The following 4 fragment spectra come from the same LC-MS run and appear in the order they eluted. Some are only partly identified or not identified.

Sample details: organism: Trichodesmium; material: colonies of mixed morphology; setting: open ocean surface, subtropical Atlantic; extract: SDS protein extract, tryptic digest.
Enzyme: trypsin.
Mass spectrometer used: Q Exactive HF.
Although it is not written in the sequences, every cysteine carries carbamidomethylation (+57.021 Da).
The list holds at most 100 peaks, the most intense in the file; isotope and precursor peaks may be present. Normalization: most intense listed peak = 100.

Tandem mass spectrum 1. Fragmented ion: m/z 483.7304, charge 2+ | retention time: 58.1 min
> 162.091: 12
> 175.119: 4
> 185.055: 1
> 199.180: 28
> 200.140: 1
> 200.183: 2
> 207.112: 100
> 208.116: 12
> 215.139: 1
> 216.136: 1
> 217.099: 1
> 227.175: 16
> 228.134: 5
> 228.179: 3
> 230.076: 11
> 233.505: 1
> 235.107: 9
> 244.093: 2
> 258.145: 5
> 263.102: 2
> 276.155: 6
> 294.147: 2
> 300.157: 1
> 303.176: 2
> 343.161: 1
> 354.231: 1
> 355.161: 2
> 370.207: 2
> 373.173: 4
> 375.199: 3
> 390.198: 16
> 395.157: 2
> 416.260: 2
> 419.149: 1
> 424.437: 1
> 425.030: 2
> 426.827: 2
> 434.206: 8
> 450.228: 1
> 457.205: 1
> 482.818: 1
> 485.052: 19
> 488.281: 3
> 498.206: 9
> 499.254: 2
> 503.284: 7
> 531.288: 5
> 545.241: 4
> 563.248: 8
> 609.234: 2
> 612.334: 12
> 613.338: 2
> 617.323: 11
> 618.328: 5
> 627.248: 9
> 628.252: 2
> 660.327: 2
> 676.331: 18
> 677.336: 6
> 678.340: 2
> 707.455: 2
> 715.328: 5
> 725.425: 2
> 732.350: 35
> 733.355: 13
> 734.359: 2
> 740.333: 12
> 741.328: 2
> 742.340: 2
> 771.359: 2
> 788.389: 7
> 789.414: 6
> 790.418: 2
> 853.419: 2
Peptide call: none found

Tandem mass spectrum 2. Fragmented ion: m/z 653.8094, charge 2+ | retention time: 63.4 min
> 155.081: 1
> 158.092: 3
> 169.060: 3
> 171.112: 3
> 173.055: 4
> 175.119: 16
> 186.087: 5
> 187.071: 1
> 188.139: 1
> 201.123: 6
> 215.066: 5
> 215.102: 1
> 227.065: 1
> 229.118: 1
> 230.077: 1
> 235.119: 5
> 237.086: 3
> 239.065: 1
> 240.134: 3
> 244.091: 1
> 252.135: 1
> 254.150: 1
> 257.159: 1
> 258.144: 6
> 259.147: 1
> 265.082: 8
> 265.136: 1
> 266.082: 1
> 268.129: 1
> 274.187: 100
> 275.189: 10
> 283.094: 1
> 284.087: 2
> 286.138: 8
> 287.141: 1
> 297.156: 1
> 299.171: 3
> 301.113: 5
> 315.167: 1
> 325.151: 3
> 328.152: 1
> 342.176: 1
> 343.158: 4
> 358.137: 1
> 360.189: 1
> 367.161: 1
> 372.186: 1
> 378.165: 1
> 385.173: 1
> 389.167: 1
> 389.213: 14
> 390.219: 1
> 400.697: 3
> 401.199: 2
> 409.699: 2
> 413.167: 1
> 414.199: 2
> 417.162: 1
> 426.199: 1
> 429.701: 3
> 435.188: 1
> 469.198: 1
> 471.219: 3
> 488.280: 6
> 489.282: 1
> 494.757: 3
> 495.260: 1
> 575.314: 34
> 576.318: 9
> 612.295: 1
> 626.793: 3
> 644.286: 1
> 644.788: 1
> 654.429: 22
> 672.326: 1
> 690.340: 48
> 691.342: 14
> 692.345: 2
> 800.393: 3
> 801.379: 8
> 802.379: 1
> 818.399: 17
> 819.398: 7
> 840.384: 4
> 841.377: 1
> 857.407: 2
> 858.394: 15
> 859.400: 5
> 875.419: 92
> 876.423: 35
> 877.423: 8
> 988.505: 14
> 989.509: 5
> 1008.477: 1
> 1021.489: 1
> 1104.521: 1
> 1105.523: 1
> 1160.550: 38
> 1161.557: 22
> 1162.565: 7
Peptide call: not identified

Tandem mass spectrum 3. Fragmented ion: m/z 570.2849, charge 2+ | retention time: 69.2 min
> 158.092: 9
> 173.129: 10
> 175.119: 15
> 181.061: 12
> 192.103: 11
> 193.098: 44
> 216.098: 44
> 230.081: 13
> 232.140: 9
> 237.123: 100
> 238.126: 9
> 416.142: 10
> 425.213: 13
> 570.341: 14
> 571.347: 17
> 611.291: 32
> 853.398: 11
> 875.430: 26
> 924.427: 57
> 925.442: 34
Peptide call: unidentified

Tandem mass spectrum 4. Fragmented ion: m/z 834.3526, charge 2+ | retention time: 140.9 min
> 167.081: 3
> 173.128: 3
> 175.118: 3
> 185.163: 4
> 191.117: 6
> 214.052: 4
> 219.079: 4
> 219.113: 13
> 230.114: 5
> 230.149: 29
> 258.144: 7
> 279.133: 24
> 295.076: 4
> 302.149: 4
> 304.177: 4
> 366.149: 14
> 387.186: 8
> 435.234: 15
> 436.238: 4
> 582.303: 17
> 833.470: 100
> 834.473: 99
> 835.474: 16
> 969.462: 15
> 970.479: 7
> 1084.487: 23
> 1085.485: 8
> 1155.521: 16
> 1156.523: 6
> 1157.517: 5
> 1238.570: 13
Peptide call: no peptide assigned